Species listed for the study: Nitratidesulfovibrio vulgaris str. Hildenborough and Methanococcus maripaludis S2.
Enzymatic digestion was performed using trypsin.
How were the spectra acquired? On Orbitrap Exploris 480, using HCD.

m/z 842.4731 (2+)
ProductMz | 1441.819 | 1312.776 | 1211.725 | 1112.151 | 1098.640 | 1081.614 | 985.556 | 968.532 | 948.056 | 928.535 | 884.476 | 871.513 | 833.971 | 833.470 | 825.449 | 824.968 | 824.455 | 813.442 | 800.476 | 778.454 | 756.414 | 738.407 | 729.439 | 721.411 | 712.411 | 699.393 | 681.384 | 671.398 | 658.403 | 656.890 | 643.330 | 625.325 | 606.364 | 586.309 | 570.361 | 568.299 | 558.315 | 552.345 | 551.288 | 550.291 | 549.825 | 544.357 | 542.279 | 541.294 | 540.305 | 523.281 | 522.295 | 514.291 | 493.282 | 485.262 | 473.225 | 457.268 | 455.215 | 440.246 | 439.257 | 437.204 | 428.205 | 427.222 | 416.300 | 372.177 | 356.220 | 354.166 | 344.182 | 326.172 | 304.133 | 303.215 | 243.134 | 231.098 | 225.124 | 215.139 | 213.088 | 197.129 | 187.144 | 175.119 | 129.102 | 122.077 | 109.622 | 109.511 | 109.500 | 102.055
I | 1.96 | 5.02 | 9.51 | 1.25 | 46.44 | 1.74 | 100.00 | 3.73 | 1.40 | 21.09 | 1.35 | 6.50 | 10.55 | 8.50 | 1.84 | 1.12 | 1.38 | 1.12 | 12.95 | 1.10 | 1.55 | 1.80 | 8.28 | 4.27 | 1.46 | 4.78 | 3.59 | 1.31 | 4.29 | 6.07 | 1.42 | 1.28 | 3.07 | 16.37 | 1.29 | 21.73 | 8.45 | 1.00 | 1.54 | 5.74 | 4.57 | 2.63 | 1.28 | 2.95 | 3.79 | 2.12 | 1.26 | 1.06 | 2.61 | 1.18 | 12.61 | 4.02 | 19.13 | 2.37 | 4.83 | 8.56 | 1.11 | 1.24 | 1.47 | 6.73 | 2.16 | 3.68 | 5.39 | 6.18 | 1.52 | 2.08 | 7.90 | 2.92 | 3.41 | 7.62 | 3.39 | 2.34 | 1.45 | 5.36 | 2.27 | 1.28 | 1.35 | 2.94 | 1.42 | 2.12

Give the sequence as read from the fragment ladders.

Precursor m/z 842.4731, charge 2+, neutral mass 1682.932 Da.

y ladder from the C-terminus, baseline water + proton = 19.018:
y1 175.119: +156.101 = R
y2 303.215: +128.096 = K
y3 416.300: +113.085 = L/I
y? 544.357: +128.057 = a gap, perhaps Q, or A + G
y? 658.403: +114.046 = N
y? 729.439: +71.036 = A
y? 800.476: +71.037 = A
y? 871.513: +71.037 = A
y? 928.535: +57.022 = G
y? 985.556: +57.021 = G
y? 1098.640: +113.084 = L/I
y? 1211.725: +113.085 = L/I
y? 1312.776: +101.051 = T
y? 1441.819: +129.043 = E
Going from the last y ion to the whole peptide (MH+): 242.12 = a gap, perhaps E + L/I, or K + N, or N + Q

b ladder as read from the N-terminus, with a proton (1.007) as the base:
b2 243.134: +242.127 = a gap, perhaps E + L/I, or K + N
b3 372.177: +129.043 = E
b4 473.225: +101.048 = T
b5 586.309: +113.084 = L/I
b6 699.393: +113.084 = L/I
b7 756.414: +57.021 = G
b8 813.442: +57.028 = G
b9 884.476: +71.034 = A

Partial sequence: [242.127 Da]ETLLGGAAAN[128.057 Da]LKR. Read L as L or I.

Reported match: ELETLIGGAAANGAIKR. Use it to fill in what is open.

The gap of 242.127 is EL, calculated 242.127.
The gap of 128.057 is GA, calculated 128.059.
Total: 1682.932 Da calculated, 1682.932 Da from the precursor.

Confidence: 0.99
Fragment annotation: 102.06 (a1+), 175.12 (y1+), 213.09 (internal-ET-H2O), 215.14 (a2+), 225.12 (b2-H2O+), 231.10 (internal-ET), 243.13 (b2+), 303.22 (y2+), 344.18 (a3+), 354.17 (b3-H2O+), 372.18 (b3+), 416.30 (y3+), 455.22 (b4-H2O+), 457.27 (internal-LETL), 473.23 (b4+), 493.28 (y11++), 544.36 (y5+), 549.83 (y12++), 558.32 (a5+), 568.30 (b5-H2O+), 586.31 (b5+), 606.36 (y13++), 656.89 (y14++), 658.40 (y6+), 671.40 (a6+), 681.38 (b6-H2O+), 699.39 (b6+), 712.41 (y7-NH3+), 721.41 (y15++), 729.44 (y7+), 738.41 (b7-H2O+), 756.41 (b7+), 800.48 (y8+), 813.44 (b8+), 833.47 (precursor-H2O++), 833.97 (precursor-H2O++ isotope), 871.51 (y9+), 884.48 (b9+), 928.54 (y10+), 968.53 (y11-NH3+), 985.56 (y11+), 1081.61 (y12-NH3+), 1098.64 (y12+), 1211.73 (y13+), 1312.78 (y14+), 1441.82 (y15+)